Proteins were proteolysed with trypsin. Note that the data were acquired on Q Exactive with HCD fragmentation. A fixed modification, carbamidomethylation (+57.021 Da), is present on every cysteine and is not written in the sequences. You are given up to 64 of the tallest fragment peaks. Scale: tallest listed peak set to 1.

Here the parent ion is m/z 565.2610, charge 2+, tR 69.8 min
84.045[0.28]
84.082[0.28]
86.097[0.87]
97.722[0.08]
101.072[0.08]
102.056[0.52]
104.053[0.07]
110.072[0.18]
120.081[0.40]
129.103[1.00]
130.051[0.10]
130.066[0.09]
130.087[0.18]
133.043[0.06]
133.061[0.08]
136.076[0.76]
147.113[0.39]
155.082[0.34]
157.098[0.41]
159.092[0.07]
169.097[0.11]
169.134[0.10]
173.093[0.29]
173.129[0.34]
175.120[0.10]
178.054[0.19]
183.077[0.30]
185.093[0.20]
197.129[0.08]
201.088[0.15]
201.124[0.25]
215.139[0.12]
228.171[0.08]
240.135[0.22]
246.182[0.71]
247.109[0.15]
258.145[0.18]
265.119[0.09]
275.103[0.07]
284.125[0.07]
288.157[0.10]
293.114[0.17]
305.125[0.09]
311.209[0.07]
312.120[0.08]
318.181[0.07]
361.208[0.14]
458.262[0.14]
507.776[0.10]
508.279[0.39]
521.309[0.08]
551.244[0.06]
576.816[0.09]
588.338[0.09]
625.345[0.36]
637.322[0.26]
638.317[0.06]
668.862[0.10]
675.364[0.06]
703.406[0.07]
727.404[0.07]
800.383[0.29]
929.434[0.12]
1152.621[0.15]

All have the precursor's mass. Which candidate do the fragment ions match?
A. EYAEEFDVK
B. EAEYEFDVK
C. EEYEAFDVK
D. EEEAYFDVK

The answer is B, EAEYEFDVK. Per candidate, the matched b and y ions number 6 for A, 8 for B, 4 for C and 4 for D.

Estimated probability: 99%
Fragment ions: 84.045 imm(E-18); 84.082 imm(K-17); 102.056 a1; 120.081 imm(F); 129.103 y1-18; 130.087 y1-17; 136.076 imm(Y); 147.113 y1; 173.093 a2; 183.077 b2-18; 201.088 b2; 228.171 y2-18; 246.182 y2; 312.120 b3-18; 361.208 y3; 508.279 y4; 637.322 y5; 800.383 y6; 929.434 y7